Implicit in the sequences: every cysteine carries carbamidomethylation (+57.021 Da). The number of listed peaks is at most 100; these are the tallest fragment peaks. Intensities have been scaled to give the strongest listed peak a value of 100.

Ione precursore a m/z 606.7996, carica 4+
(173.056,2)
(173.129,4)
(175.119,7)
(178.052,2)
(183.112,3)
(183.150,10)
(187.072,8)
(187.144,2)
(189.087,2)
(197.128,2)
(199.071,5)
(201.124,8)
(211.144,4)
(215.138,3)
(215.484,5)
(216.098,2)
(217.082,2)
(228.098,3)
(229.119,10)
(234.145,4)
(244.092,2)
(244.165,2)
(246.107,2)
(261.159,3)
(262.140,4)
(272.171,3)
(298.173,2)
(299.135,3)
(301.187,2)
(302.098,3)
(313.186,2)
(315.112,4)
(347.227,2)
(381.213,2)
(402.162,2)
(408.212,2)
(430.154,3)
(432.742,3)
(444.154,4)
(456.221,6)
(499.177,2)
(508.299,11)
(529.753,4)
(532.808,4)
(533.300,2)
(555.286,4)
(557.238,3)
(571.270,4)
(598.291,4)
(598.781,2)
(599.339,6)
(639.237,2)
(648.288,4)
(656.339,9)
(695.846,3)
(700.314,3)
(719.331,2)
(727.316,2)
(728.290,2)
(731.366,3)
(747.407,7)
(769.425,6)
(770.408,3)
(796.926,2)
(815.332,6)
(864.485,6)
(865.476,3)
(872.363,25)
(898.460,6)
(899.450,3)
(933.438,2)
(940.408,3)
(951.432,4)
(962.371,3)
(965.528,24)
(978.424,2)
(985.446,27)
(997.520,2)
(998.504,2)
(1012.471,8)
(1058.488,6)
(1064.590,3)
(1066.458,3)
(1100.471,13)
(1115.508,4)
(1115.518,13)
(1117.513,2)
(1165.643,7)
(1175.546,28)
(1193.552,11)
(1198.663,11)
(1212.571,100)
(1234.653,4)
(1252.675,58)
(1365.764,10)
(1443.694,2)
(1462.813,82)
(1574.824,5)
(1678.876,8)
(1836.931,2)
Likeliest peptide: GEDGASASASEPISTVTGGNKPVHR (0.99)
Mods: none
Formula: C99H162N32O39
Backbone bonds with an ion: 14 of 24
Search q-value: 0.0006
Residues whose order the peaks leave open: G1-E2, G4-A5, S6-A7, S8-A9, S10-E11, G18-K21, P22-H24
Peak assignments: 1462.813 y14; 1252.675 y12; 1175.546 y24-NH3(2+); 965.528 y9; 508.299 y4; 1365.764 y13; 1678.876 y16; 187.072 b2; 1165.643 y11; 175.119 y1; 815.332 b10-H2O; 864.485 y8; 599.339 PISTVT internal; 1574.824 y15-NH3; 532.808 y10(2+); 1234.653 y12-H2O; 228.098 SAS-H2O internal; 1064.590 y10; 302.098 b3; 432.742 y8(2+); 962.371 b11; 430.154 b5; 1836.931 y18; 298.173 PIS internal; 402.162 a5; 499.177 b6-H2O; 244.092 DGA internal; 246.107 SAS internal; 216.098 GAS internal; 728.290 b9-H2O

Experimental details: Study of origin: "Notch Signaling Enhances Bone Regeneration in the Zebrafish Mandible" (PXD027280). The sample was prepared from Danio rerio. The study asks how Notch signaling affects bone regeneration after mandibular injury in zebrafish, using pharmacological Notch inhibition and conditional transgenic Notch stimulation. Proteomics of the regenerating mandible tissue was used to examine how Notch shapes the metabolic landscape of the callus. Proteolytic enzyme: trypsin. The peptides were measured on Q Exactive HF. Where isotope peaks gave a fragment's charge, it was converted to its singly charged m/z.